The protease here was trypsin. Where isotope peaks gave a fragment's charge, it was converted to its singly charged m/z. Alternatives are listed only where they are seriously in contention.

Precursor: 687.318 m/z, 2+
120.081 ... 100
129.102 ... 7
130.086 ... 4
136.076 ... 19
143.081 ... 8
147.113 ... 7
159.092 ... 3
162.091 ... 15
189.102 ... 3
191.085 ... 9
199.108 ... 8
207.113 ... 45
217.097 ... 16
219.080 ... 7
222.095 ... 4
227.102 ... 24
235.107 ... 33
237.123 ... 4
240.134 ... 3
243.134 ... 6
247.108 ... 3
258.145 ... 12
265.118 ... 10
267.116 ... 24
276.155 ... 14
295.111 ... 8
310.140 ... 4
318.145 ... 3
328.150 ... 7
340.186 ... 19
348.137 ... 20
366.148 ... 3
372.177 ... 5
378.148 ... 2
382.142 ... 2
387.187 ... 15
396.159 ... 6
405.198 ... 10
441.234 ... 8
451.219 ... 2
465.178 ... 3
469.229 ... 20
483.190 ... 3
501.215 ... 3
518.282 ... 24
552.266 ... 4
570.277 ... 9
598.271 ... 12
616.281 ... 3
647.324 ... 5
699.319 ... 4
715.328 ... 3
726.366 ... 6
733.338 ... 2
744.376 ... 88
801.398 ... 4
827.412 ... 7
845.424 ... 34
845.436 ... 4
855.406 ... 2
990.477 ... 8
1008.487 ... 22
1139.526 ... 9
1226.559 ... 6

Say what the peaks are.
147.113 -> y(1) +K; 276.155 -> y(2) +E; 405.198 -> y(3) +E; 518.282 -> y(4) +L; 647.324 -> y(5) +E; 744.376 -> y(6) +P; 845.424 -> y(7) +T; 1008.487 -> y(8) +Y; 1139.526 -> y(9) +M; 1226.559 -> y(10) +S; 235.107 -> b(2) +FS; 366.148 -> b(3) +M; 129.102 -> y(1)-H2O; 130.086 -> y(1)-NH3; 258.145 -> y(2)-H2O; 387.187 -> y(3)-H2O; 726.366 -> y(6)-H2O; 827.412 -> y(7)-H2O; 990.477 -> y(8)-H2O; 217.097 -> b(2)-H2O; 348.137 -> b(3)-H2O; 207.113 -> a(2); 191.085 -> int. SM-CO; 199.108 -> int. TP; 219.080 -> int. SM; 227.102 -> int. PE; 237.123 -> int. YT-CO; 243.134 -> int. EL; 247.108 -> int. YT-H2O; 265.118 -> int. YT; 267.116 -> int. MY-CO; 295.111 -> int. MY; 310.140 -> int. TPE-H2O; 328.150 -> int. TPE; 340.186 -> int. PEL; 372.177 -> int. ELE; 378.148 -> int. MYT-H2O; 382.142 -> int. SMY; 396.159 -> int. MYT; 441.234 -> int. TPEL; 469.229 -> int. PELE; 483.190 -> int. SMYT; 501.215 -> int. ELEE; 598.271 -> int. PELEE; 120.081 -> immonium F; 136.076 -> immonium Y

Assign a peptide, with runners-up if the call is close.
FSMYTPELEEK (0.99)